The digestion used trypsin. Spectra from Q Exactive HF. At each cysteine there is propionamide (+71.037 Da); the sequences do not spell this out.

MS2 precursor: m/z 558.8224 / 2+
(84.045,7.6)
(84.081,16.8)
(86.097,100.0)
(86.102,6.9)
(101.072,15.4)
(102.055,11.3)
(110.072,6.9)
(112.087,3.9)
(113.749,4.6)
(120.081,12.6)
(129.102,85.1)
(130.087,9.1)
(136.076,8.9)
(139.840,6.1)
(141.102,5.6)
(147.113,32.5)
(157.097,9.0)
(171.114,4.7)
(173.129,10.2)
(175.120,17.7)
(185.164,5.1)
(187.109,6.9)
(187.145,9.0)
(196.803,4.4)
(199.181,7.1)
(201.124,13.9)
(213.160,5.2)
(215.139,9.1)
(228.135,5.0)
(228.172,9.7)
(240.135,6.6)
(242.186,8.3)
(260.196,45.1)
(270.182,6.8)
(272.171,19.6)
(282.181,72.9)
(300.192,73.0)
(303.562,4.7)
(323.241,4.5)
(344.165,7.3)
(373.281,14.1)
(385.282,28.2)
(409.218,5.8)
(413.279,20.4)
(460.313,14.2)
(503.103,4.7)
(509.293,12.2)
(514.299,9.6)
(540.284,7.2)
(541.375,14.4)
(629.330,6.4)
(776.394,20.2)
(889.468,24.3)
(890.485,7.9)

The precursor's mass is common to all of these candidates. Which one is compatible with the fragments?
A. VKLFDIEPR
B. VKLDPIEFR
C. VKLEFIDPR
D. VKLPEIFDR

The answer is A, VKLFDIEPR. Matched fragment ions of the b and y series: 8 for A, 5 for B, 6 for C and 5 for D.

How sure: 0.99
Ion assignments: 84.045 [E-H2O immonium] | 84.081 [K-NH3 immonium] | 86.097 [L/I immonium] | 102.055 [E immonium] | 112.087 [R-NH3 immonium] | 120.081 [F immonium] | 175.120 [y(1)] | 228.172 [b(2)] | 272.171 [y(2)] | 323.241 [b(3)-H2O] | 509.293 [y(8)^2+] | 514.299 [y(4)] | 629.330 [y(5)] | 776.394 [y(6)] | 889.468 [y(7)]